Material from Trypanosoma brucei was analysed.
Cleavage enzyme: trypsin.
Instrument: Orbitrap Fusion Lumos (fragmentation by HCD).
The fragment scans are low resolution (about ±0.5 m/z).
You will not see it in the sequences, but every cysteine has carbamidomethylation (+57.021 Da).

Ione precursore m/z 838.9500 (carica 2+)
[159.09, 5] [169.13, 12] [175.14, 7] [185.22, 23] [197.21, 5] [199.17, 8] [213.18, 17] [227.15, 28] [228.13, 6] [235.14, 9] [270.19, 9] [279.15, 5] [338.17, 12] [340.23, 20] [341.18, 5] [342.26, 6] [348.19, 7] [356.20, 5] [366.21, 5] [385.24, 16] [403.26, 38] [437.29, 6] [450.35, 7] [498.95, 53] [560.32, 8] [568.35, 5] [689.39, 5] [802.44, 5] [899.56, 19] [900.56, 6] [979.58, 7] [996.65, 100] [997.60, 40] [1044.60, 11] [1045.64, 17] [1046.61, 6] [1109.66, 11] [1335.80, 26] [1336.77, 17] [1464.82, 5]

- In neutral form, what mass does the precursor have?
  From (m/z − 1.00728) × 2 we get 1675.885 Da.

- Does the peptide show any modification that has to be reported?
  No modification to report.

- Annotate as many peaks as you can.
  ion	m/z
y1+	175.14
a2+	185.22
b2+	213.18
b3+	342.26
y7++	450.35
y8++	498.95
y4+	560.32
b5+	568.35
y5+	689.39
y6+	802.44
y7+	899.56
y7+ iso1	900.56
y8-NH3+	979.58
y8+	996.65
y8+ iso1	997.60
y9+	1109.66
y11+	1335.80
y11+ iso1	1336.77
y12+	1464.82

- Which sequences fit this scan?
  IVEPELPPLEEQQR
Confidence in the match: 99%

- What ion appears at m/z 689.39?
  The signal at m/z 689.39 corresponds to y5+, namely the last 5 residues (EEQQR), charge 1+.

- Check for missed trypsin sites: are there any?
  No missed cleavages.